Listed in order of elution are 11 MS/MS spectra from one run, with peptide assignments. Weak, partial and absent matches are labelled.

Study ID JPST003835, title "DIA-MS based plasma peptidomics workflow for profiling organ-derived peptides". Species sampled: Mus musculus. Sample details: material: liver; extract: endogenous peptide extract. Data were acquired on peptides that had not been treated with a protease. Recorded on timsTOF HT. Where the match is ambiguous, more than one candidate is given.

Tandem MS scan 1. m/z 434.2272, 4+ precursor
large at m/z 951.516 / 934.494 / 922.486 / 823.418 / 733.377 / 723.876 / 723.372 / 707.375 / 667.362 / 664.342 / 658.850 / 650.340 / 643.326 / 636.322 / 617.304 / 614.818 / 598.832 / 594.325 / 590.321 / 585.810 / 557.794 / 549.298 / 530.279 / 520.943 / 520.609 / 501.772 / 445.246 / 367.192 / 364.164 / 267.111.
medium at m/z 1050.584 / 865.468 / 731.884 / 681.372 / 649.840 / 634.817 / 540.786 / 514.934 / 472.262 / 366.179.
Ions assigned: 667.36: y12 2+ | 658.85: y12-NH3 2+ | 520.94: y14 3+ isotope | 445.25: y12 3+ | 598.83: y11 2+ | 520.61: y14 3+ | 364.16: int PEH | 549.30: y10 2+ | 590.32: y11-NH3 2+ | 617.30: y6 | 723.88: y13-NH3 2+ isotope | 723.37: y13-NH3 2+ | 733.38: int PEHVNR | 540.79: y10-NH3 2+ | 731.88: y13 2+ | 366.18: int EHV
Assignment: SSPEHVNRPINGNGKQ
Chance of being right: 90%
Molecular formula: C71H116N26O25
Monoisotopic mass: 1732.8605 Da
Intensity explained: 45%
Cleavages seen: 6 of 15
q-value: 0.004
Residues the ladder does not order: N7-I10, N11-Q16

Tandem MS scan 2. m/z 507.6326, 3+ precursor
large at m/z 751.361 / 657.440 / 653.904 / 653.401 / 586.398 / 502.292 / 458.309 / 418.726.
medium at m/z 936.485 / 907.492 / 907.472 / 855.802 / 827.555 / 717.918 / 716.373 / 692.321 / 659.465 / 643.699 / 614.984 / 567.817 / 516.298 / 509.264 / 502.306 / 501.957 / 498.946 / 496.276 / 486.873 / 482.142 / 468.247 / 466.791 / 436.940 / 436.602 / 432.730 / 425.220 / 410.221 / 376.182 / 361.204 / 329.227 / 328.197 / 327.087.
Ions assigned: 657.44: y6 | 458.31: y4 | 751.36: b7 | 653.40: y12 2+ | 586.40: y5 | 468.25: b9 2+ | 567.82: b11 2+ | 827.56: y8 | 376.18: b7 2+ | 329.23: y6 2+ | 432.73: b8 2+ | 501.96: parent-NH3 3+ | 509.26: b4
Assignment: SQHRGQGIAKALVR
Chance of being right: 99%
Molecular formula: C64H113N25O18
Monoisotopic mass: 1519.8695 Da
Intensity explained: 45%
Cleavages seen: 8 of 13
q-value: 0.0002
Residues the ladder does not order: S1-Q2, H3-R4, G5-Q6, L12-R14

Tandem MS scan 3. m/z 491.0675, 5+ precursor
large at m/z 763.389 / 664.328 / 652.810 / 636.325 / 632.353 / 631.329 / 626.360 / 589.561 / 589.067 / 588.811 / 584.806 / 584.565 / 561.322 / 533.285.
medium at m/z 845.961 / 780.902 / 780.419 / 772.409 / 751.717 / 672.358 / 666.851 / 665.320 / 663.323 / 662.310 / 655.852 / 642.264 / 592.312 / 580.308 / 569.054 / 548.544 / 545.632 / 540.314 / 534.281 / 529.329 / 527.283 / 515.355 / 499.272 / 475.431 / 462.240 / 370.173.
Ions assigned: 763.39: b7 | 561.32: b5 | 632.35: b6 | 626.36: y5 | 772.41: y6-NH3 | 780.90: y13 2+ | 370.17: y3
Assignment: VARYAAMKEGSQEKIYKKHDV
Chance of being right: 90%
Molecular formula: C108H175N31O32S
Monoisotopic mass: 2450.2740 Da
Intensity explained: 21%
Cleavages seen: 6 of 20
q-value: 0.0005
Residues the ladder does not order: V1-A5, E9-Y16, H19-V21

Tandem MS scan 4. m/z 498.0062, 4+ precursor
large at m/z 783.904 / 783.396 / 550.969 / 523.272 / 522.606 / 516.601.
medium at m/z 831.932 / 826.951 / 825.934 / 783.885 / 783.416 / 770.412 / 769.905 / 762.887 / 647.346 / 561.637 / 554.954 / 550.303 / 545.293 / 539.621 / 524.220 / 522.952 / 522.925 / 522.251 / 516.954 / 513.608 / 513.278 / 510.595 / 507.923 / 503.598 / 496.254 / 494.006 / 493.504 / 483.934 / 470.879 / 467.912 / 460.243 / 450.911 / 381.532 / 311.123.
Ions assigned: 522.61: b15 3+ | 783.90: b15 2+ isotope | 783.40: b15 2+ | 503.60: b14 3+ | 311.12: y2 | 513.28: b9-NH3 2+ | 493.50: parent-H2O 4+ | 647.35: b12 2+
Assignment: HSKTRAFITHGGTNGIYE
Chance of being right: 60%
Alternative assignments: anything else, probability 40%

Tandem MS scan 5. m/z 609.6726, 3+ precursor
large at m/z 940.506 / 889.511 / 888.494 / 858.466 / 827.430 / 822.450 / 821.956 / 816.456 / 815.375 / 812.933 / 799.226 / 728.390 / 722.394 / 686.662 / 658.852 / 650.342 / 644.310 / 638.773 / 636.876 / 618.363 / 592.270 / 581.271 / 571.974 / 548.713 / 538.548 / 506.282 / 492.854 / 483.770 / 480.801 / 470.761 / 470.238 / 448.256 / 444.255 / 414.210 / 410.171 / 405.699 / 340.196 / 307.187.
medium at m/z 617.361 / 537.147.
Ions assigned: 405.70: b8-NH3 2+ | 940.51: b9 | 571.97: y17 3+ | 812.93: y16-H2O 2+ | 827.43: b8 | 414.21: b8 2+ | 506.28: b10 2+ | 822.45: y16 2+ isotope | 444.26: y9 2+ | 821.96: y16 2+ | 722.39: y14 2+ | 728.39: y7-NH3 | 470.76: b9 2+ | 816.46: y8 | 617.36: y6
Assignment: LAAQKEADLAAQAEAAKK
Chance of being right: 90%
Molecular formula: C78H135N23O27
Monoisotopic mass: 1825.9898 Da
Intensity explained: 35%
Cleavages seen: 7 of 17
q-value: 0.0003
Residues the ladder does not order: A3-Q4, K5-D8, A11-Q12, A13-K18

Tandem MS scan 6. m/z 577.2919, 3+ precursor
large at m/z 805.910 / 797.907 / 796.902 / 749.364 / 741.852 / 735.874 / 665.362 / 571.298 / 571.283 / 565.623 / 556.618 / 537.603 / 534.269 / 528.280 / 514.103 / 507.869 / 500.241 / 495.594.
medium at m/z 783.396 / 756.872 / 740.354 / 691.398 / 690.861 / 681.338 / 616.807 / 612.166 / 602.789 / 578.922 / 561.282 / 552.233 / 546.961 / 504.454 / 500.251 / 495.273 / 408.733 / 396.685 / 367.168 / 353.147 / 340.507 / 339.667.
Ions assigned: 749.36: b14 2+ | 805.91: b15 2+ | 796.90: y15 2+ | 665.36: y5 | 534.27: b6-H2O | 571.28: parent-H2O 3+ | 367.17: b4 | 561.28: y9 2+ | 602.79: b12-NH3 2+ | 740.35: b14-H2O 2+
Assignment: HGATGKGNDQVRFELT
Chance of being right: 90%
Molecular formula: C73H116N24O25
Monoisotopic mass: 1728.8543 Da
Intensity explained: 31%
Cleavages seen: 6 of 15
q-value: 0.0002
Residues the ladder does not order: G2-T4, G5-G7, N8-V11, R12-E14

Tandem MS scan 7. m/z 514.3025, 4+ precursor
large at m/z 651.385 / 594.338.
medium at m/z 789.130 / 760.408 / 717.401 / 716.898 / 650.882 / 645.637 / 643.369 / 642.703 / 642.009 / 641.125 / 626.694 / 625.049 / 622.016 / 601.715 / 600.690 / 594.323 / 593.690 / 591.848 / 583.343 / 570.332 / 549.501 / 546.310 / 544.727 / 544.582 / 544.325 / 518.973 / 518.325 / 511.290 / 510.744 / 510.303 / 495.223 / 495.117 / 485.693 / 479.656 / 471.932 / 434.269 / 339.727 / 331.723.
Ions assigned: 594.34: y10 2+ | 434.27: b7 2+ | 642.70: y16 3+ | 546.31: b10-NH3 2+ | 600.69: b15 3+ | 650.88: y11 2+
Assignment: KKTKHMLPSGFRKFLVH
Chance of being right: 90%
Molecular formula: C96H156N28O20S
Monoisotopic mass: 2053.1771 Da
Intensity explained: 23%
Cleavages seen: 4 of 16
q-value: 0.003
Residues the ladder does not order: K2-M6, P8-L15, V16-H17

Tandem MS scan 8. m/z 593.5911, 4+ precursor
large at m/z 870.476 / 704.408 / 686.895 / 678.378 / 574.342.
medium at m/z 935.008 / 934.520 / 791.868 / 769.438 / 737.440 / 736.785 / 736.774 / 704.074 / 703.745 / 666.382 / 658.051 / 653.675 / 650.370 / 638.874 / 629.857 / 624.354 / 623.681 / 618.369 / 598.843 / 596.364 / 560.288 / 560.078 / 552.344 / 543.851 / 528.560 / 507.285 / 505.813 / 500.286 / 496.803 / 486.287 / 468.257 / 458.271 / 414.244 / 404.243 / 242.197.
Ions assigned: 686.90: y12 2+ | 574.34: y10 2+ | 704.41: y18 3+ 2nd isotope | 870.48: y15 2+ | 678.38: y12-NH3 2+ | 704.07: y18 3+ isotope | 458.27: y12 3+ | 736.77: y19 3+ | 629.86: y11-NH3 2+ | 500.29: b8 2+ | 703.75: y18 3+ | 934.52: y16 2+ | 507.29: b13 3+
Assignment: YVIKKGFYPQPTPRALRTVH
Chance of being right: 90%
Molecular formula: C112H175N31O26
Monoisotopic mass: 2370.3325 Da
Intensity explained: 54%
Cleavages seen: 7 of 19
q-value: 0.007
Residues the ladder does not order: I3-K4, G6-Y8, P9-Q10, P11-P13, R14-H20

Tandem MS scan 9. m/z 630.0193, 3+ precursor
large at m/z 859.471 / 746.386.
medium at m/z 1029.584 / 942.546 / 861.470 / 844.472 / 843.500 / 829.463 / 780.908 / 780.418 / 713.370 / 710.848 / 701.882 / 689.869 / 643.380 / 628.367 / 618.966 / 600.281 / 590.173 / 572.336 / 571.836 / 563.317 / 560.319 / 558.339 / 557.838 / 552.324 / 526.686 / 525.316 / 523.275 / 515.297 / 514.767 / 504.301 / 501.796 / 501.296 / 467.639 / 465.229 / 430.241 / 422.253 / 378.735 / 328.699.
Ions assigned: 746.39: y6 | 859.47: y7 | 843.50: b8 | 422.25: b8 2+ | 1029.58: b9 | 572.34: b10 2+ isotope | 571.84: b10 2+ | 560.32: y4 | 844.47: y14 2+ | 523.28: y8 2+ | 563.32: b10-NH3 2+ | 430.24: y7 2+ | 515.30: b9 2+ | 514.77: y8-NH3 2+ | 780.42: y13 2+
Assignment: SLKKSGELWLDAYLHK
Chance of being right: 90%
Molecular formula: C88H138N22O24
Monoisotopic mass: 1887.0254 Da
Intensity explained: 54%
Cleavages seen: 6 of 15
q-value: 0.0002
Residues the ladder does not order: S1-L2, K4-L8, D11-A12, Y13-K16

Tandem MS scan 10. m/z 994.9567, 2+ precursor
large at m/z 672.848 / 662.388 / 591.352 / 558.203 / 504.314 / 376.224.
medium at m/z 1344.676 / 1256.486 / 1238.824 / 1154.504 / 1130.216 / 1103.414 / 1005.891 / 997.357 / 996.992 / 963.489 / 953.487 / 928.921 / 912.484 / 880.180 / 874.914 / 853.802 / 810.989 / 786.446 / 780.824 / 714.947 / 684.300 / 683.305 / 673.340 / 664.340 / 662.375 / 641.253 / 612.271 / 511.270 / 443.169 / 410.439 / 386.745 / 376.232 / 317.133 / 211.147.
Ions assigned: 662.39: y6 | 504.31: y4 | 591.35: y5 | 672.85: y13 2+ | 558.20: b5 | 376.22: y3 | 1344.68: y13 | 664.34: y13-NH3 2+ | 443.17: b4 | 786.45: y8-H2O | 1256.49: b12
Assignment: [Acetyl]-AEAEDSPGEQEAAASKPLF
Chance of being right: 90%
Molecular formula: C85H129N21O34
Monoisotopic mass: 1987.9011 Da
Intensity explained: 44%
Cleavages seen: 8 of 18
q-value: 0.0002
Residues the ladder does not order: A1-E4, P7-A12, P17-F19

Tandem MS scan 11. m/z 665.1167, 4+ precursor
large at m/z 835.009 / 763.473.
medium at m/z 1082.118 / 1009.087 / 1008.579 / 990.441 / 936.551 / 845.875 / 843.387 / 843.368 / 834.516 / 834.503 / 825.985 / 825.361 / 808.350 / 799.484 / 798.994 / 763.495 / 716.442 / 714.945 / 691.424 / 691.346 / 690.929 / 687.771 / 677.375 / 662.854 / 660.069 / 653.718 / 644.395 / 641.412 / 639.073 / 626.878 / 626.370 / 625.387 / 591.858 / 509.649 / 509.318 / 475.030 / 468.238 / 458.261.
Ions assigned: 763.47: y12 2+ | 798.99: y13 2+ | 1009.09: y18 2+ isotope | 509.65: y12 3+ isotope | 834.50: y14 2+ | 714.95: y11 2+ | 509.32: y12 3+ | 1082.12: y19 2+ | 1008.58: y18 2+ | 843.37: b8 | 936.55: y16 2+ | 641.41: y10 2+ | 825.36: b8-H2O | 653.72: y17 3+ | 990.44: b9
Assignment: MTVYFGSGFAAPFFIVRHQLLKK
Chance of being right: 90%
Molecular formula: C129H193N31O28S
Monoisotopic mass: 2656.4352 Da
Intensity explained: 52%
Cleavages seen: 10 of 22
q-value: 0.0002
Residues the ladder does not order: M1-Y4, F14-K23